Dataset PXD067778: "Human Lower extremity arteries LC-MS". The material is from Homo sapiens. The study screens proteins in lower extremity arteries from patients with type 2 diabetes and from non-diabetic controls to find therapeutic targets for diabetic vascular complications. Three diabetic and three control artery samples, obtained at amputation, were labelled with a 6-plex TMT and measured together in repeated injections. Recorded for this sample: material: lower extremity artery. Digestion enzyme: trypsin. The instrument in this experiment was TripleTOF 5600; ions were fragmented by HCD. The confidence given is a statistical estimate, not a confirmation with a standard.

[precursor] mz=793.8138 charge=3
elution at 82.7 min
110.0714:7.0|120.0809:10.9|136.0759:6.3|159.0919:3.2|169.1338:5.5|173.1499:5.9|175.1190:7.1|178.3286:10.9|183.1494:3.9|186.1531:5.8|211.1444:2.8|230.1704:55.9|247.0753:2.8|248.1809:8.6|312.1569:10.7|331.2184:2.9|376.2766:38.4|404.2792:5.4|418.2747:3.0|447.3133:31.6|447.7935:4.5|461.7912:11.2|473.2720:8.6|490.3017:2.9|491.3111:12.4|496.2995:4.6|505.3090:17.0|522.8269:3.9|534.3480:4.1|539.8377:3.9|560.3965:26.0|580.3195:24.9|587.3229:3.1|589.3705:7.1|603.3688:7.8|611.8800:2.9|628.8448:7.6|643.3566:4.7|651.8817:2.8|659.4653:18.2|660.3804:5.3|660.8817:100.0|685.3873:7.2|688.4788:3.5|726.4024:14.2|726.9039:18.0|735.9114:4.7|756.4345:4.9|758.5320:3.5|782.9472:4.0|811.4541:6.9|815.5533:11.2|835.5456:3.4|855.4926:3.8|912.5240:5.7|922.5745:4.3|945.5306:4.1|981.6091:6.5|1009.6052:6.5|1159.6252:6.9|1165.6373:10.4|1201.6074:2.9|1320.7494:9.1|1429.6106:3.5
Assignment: (+229.16)-TK(+229.16)FSSPVDMLGVVLAK(+229.16) (near certain, 99%)
Mods: a TMT 6/10/11-plex tag on the N-terminus, a TMT 6/10/11-plex tag on K2 and a TMT 6/10/11-plex tag on K16; Formula: C101[13C]12H190N21[15N]3O28S; Theoretical neutral mass: 2378.4216 Da; Error: -0.8 ppm; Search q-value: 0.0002; Protein: Nebulin (NEB, P20929); Protein's organism: Homo sapiens; Stretches of unproven order: P6-V7
Peak assignments:
660.8817: b8^2
230.1704: cleaved tag
376.2766: y1
447.3133: y2
560.3965: y3
659.4653: y4
726.9039: b9^2 M+1
505.3090: b5^2
726.4024: b9^2
815.5533: y6
461.7912: b4^2
120.0809: immonium F
312.1569: PVD internal
1320.7494: b8
603.3688: b7^2
811.4541: b11^2
1009.6052: b5
981.6091: a5
496.2995: b5-H2O^2
922.5745: b4
782.9472: b10^2
688.4788: b2
758.5320: y5
835.5456: b3
418.2747: b3^2
331.2184: b1
247.0753: DM internal
651.8817: b8-H2O^2